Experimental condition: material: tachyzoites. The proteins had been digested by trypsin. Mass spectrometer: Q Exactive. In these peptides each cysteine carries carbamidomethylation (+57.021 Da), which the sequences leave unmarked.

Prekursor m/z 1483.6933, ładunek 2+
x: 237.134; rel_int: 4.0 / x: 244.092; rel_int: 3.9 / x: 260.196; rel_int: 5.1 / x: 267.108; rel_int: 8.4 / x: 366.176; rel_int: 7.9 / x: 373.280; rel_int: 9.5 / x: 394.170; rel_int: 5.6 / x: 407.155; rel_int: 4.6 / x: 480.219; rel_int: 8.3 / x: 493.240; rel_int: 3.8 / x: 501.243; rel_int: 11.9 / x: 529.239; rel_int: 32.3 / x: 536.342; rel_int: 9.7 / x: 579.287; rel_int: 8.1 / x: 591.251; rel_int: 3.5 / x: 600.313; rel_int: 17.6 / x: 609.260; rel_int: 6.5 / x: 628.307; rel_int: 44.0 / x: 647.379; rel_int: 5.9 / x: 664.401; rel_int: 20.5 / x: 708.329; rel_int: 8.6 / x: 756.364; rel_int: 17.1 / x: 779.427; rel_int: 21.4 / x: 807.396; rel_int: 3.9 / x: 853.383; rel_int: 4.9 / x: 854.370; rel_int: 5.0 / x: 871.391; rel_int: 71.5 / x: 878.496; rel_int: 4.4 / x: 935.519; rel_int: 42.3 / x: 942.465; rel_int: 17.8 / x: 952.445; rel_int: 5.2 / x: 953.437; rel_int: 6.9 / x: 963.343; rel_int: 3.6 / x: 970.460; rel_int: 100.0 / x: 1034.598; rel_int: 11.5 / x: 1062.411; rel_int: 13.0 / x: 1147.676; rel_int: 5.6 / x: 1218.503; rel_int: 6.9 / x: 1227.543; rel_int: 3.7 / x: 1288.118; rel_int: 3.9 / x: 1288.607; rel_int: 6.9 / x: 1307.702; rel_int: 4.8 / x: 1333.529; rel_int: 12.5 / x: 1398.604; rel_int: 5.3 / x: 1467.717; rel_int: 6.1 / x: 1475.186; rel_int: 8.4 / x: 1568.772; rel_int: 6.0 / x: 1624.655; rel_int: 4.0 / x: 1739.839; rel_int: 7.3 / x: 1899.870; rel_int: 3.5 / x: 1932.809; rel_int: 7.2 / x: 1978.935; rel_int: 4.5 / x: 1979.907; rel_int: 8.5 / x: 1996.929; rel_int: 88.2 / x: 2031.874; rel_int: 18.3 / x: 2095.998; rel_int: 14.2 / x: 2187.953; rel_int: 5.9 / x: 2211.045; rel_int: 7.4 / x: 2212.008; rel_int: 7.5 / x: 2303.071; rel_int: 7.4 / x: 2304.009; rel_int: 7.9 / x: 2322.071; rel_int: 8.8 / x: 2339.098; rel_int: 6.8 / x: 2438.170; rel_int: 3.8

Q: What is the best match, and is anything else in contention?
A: YVEHVQDVPCGNTCCLVGVDQYLLK
Posterior probability: 0.99

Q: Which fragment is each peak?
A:
mz,ion
237.134,internal-HV
244.092,internal-QD
260.196,y(2)
267.108,internal-EH
366.176,internal-VEH
373.280,y(3)
407.155,internal-DQY
480.219,internal-HVQD
501.243,a(4)
529.239,b(4)
536.342,y(4)
600.313,a(5)
628.307,b(5)
647.379,y(5)-NH3
664.401,y(5)
756.364,b(6)
779.427,y(6)
853.383,b(7)-H2O
854.370,b(7)-NH3
871.391,b(7)
878.496,y(7)
935.519,y(8)
942.465,a(8)
952.445,b(8)-H2O
953.437,b(8)-NH3
970.460,b(8)
1147.676,y(10)
1227.543,b(10)
1288.118,y(22)++
1307.702,y(11)
1398.604,b(12)
1467.717,y(12)
1475.186,p-NH3++
1568.772,y(13)
1739.839,y(15)
1899.870,y(16)
1932.809,b(16)
1979.907,y(17)-NH3
1996.929,y(17)
2031.874,b(17)
2095.998,y(18)
2187.953,b(19)
2322.071,y(20)-NH3
2339.098,y(20)

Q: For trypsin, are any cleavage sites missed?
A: It has none.